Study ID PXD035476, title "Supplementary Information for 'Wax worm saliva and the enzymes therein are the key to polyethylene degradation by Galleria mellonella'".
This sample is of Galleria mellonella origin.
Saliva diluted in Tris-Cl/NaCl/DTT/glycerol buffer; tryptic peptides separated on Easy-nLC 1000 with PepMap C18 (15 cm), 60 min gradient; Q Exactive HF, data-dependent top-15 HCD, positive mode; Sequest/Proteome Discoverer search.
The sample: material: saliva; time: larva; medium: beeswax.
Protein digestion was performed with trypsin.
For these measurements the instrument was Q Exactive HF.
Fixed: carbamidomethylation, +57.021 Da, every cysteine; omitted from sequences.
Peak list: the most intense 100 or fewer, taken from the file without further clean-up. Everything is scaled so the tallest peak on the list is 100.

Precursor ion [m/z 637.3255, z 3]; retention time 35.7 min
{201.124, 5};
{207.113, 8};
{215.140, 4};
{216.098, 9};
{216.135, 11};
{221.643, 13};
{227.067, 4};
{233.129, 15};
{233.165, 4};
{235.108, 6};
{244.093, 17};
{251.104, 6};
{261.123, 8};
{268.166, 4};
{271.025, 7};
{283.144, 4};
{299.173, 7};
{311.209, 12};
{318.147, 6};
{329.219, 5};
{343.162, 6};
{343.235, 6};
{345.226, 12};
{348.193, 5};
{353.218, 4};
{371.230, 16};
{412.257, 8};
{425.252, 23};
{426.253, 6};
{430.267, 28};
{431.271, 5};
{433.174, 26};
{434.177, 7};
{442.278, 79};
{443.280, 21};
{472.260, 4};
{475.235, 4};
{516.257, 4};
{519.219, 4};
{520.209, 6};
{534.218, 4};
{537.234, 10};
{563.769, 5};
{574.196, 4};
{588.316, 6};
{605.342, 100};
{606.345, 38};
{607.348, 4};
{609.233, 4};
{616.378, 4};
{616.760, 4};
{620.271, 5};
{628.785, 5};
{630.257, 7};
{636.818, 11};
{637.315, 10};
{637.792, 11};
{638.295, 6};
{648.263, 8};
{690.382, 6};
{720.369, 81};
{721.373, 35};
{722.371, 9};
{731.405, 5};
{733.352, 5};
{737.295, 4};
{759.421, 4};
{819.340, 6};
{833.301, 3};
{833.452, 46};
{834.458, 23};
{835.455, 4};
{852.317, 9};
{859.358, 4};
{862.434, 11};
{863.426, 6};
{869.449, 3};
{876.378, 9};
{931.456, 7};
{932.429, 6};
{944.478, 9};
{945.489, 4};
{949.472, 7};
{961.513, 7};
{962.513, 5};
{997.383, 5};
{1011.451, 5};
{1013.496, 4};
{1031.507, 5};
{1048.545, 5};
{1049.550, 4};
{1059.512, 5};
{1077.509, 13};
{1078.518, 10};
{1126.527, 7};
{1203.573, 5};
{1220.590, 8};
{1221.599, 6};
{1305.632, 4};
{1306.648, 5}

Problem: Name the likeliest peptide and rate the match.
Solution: SKLTPYGDSQLDYPGIR [very likely, 90%]

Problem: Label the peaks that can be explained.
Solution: 605.342 = y5, 720.369 = y6, 442.278 = y4, 833.452 = y7, 606.345 = y5 isotope, 721.373 = y6 isotope, 430.267 = b4, 433.174 = internal PYGD, 425.252 = y4-NH3, 834.458 = y7 isotope, 443.280 = y4 isotope, 233.129 = internal PY-CO, 221.643 = y4(2+), 311.209 = b3-H2O, 345.226 = y3, 862.434 = b8, 216.135 = b2, 722.371 = y6 2nd isotope, 944.478 = y8-NH3, 216.098 = internal SQ, 261.123 = internal PY, 648.263 = internal PYGDSQ, 412.257 = b4-H2O, 1220.590 = y11, 961.513 = y8, 434.177 = internal PYGD isotope, 949.472 = b9, 931.456 = b9-H2O, 1221.599 = y11 isotope, 318.147 = internal PYG, 588.316 = y5-NH3, 343.235 = internal KLT, 426.253 = y4-NH3 isotope, 690.382 = b6, 520.209 = internal PYGDS, 1048.545 = y9, 1059.512 = b10-H2O, 1203.573 = y11-NH3, 329.219 = b3, 431.271 = b4 isotope, 962.513 = y8 isotope, 1049.550 = y9 isotope, 215.140 = internal LT, 945.489 = y8-NH3 isotope, 268.166 = internal PGI, 475.235 = b9(2+), 835.455 = y7 2nd isotope, 516.257 = y9-NH3(2+), 1305.632 = b12, 607.348 = y5 2nd isotope

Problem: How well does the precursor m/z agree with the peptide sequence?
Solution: The error is -1.8 ppm relative to the theoretical m/z of 637.3267.

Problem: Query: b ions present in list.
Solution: b2, b3, b4, b6, b8, b9 and b12.